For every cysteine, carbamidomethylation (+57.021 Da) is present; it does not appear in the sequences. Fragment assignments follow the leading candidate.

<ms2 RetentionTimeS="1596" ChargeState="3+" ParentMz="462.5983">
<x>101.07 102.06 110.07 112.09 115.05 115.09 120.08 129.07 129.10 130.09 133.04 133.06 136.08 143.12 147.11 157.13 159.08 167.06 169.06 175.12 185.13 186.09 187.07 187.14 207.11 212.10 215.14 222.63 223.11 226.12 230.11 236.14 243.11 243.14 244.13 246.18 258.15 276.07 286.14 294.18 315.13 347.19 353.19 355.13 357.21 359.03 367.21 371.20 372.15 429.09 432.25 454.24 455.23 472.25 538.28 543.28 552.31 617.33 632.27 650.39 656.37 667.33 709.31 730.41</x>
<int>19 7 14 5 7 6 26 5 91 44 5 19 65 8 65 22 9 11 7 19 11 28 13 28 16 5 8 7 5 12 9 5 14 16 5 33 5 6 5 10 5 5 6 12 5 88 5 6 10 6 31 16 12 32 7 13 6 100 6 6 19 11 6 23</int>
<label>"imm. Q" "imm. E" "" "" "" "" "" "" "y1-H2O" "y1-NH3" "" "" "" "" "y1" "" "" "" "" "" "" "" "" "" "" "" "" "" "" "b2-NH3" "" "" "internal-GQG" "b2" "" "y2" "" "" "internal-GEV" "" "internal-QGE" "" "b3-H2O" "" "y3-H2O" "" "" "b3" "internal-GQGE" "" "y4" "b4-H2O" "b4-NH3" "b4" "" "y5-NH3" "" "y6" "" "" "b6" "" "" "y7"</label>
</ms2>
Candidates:
#1 NKQTLAIGQGEVK | 99%
Theoretical neutral mass: 1384.7674 Da; Precursor error: +4.1 ppm; Matched intensity: 52%; Backbone bonds with an ion: 8 of 12; Protein: Bifunctional purine biosynthesis protein PurH (purH, A0A0B7GX43); Protein positions: 421-433; Measured neutral mass: 1384.773 Da

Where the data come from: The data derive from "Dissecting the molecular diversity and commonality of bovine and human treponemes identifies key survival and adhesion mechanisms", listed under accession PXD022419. The sample: material: cell pellet. The proteins underwent trypsin digestion. The experiment used Q Exactive as its mass spectrometer.